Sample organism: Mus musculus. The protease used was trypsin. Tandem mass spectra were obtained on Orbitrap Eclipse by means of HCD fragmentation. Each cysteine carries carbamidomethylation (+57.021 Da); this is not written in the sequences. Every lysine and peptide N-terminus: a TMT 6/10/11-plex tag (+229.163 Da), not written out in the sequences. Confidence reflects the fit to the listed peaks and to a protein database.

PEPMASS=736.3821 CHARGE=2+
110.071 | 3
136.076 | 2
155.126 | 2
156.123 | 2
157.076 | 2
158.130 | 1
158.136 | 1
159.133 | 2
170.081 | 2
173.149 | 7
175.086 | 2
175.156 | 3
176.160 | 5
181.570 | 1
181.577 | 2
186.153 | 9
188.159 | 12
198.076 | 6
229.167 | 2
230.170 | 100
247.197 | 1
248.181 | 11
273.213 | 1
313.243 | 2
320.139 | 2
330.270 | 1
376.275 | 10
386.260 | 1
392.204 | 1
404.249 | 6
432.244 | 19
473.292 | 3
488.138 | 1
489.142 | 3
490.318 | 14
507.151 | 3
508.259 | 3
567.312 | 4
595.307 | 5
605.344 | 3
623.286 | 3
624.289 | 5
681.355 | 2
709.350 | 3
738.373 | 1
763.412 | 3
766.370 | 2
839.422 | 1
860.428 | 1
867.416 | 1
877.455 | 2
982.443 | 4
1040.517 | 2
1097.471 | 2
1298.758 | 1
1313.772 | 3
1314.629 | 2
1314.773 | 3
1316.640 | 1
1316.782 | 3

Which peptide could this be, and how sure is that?
  W[+15.9949]YNGTDNK (good)

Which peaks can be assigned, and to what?
136.076 (imm(Y)) | 230.170 (cleaved tag) | 376.275 (y1) | 404.249 (a1) | 432.244 (b1) | 473.292 (y2-17) | 490.318 (y2) | 567.312 (a2) | 595.307 (b2) | 605.344 (y3) | 681.355 (a3) | 709.350 (b3) | 738.373 (a4) | 763.412 (y5) | 766.370 (b4) | 839.422 (a5) | 860.428 (y6-17) | 867.416 (b5) | 877.455 (y6) | 982.443 (b6) | 1040.517 (y7)

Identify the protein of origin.
Aspartate aminotransferase, cytoplasmic (Got1, P05201), residues 123 to 130.

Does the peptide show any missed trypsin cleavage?
No.